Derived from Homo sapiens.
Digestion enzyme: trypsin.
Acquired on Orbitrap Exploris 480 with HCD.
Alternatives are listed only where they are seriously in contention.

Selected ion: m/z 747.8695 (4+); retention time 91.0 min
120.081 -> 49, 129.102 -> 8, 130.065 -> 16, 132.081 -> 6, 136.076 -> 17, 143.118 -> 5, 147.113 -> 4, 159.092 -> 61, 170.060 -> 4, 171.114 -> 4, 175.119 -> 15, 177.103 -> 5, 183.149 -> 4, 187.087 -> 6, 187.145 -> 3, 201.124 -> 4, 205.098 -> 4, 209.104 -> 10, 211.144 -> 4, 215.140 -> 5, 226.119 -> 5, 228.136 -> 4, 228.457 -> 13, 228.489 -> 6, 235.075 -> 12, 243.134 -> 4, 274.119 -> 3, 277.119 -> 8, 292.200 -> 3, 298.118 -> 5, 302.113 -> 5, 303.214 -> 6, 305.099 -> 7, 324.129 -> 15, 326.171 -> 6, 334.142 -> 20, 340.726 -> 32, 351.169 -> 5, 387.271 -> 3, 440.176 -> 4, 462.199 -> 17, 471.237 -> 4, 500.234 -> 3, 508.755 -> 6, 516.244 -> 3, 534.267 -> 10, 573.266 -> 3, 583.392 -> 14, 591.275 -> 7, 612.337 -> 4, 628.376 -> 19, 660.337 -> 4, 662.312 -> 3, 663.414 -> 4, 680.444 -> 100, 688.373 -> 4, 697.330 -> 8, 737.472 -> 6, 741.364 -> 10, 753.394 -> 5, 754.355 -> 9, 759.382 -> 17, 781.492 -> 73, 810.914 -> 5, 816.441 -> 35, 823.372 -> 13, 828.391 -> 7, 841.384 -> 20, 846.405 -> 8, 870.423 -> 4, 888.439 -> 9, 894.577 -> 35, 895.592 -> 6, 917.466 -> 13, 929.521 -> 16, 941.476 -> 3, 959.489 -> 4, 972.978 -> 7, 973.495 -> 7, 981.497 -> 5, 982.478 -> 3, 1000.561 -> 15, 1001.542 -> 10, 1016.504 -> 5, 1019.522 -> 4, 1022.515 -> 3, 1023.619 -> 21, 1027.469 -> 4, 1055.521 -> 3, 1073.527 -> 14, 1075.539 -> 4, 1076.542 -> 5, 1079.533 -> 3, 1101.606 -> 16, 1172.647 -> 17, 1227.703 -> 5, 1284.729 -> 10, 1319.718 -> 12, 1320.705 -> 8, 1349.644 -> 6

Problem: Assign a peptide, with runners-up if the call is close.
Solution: AHDPLYGSWQGGVDWFATAIGMPVEKR [firm]

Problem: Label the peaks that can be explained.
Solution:
* 120.081 = imm F
* 136.076 = imm Y
* 159.092 = imm W
* 175.119 = y1
* 209.104 = b2
* 303.214 = y2
* 324.129 = b3
* 326.171 = DPL internal
* 534.267 = b5
* 628.376 = y5
* 697.330 = b6
* 753.394 = y13^2
* 754.355 = b7
* 810.914 = y14^2
* 816.441 = y7
* 823.372 = b8-H2O
* 841.384 = b8
* 917.466 = y17^2
* 929.521 = y8
* 972.978 = y18-NH3^2
* 981.497 = y18^2
* 1000.561 = y9
* 1027.469 = b9
* 1101.606 = y10
* 1172.647 = y11
* 1319.718 = y12
Further peaks fit a co-eluting peptide: M(+15.99)SVQPTVSLGGFEITPPVVLR/3 at m/z 748.41, with b2 235.075, b3 334.142, y3 387.271, b4 462.199, y5 583.392, y6 680.444, y7 781.492, b8 846.405, y8 894.577, b9 959.489, b10 1016.504, y9 1023.619, b11 1073.527, y11 1227.703, y12 1284.729, b13 1349.644